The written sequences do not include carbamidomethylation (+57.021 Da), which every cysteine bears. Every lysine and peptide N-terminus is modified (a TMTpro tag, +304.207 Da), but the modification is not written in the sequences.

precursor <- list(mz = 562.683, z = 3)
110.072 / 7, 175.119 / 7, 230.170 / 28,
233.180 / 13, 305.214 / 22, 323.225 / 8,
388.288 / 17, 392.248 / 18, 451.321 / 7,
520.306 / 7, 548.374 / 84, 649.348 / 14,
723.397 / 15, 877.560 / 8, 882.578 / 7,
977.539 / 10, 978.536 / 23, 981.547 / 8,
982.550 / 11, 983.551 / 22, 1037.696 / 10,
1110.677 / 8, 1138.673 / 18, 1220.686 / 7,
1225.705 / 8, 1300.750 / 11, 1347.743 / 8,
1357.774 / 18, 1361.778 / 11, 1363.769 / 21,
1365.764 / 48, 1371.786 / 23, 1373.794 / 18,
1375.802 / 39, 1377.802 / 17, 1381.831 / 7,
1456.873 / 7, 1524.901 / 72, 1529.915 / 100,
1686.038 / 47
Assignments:
305.214 tag ion
392.248 b1
451.321 y1
520.306 b2
548.374 y2
649.348 b3
1037.696 y4
1110.677 a5
1138.673 b5
1686.038 parent
Ranked matches: {"SQEGKPK": 0.99}
Formula: C56[13C]21H131N13[15N]6O21; Cleavages seen: 5 of 6; Species: Homo sapiens; Stretches of unproven order: G4-K5

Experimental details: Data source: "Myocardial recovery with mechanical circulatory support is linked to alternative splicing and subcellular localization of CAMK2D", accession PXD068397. The specimen is from Homo sapiens. The protein sample was treated with trypsin for digestion. The instrument used was Q Exactive HF-X. Processing: isotope clusters collapsed and converted to charge 1; other peaks left as measured.